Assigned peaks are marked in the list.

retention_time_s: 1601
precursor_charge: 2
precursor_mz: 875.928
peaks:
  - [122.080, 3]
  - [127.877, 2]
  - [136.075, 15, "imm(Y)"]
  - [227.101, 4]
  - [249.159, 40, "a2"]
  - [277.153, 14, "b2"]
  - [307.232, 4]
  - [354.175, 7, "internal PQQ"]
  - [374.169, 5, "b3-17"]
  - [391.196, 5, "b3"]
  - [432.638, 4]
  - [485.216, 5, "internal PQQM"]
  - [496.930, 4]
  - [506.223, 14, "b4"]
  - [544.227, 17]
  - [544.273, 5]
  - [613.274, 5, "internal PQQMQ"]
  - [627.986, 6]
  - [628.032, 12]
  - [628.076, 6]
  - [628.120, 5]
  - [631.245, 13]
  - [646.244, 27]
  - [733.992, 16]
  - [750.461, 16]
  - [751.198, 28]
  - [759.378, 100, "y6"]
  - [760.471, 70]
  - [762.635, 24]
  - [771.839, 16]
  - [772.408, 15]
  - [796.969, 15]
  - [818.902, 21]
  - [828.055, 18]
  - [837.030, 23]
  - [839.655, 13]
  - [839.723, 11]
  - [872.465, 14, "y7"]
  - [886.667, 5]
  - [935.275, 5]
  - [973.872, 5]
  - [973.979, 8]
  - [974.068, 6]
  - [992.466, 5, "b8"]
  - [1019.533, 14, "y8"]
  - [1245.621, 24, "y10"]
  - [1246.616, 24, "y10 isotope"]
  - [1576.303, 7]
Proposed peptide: YINDPEFIPQQMQK
ID confidence: good
Cleavages seen: 6 of 13 | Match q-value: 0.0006 | Species: Spironucleus salmonicida | Measured neutral mass: 1749.841 Da

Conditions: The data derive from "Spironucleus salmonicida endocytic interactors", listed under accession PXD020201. Sample organism: Spironucleus salmonicida. The sample: extract: native anti-HA co-immunoprecipitation eluate. Digestion was done with trypsin. Spectrometer: Orbitrap Fusion Lumos.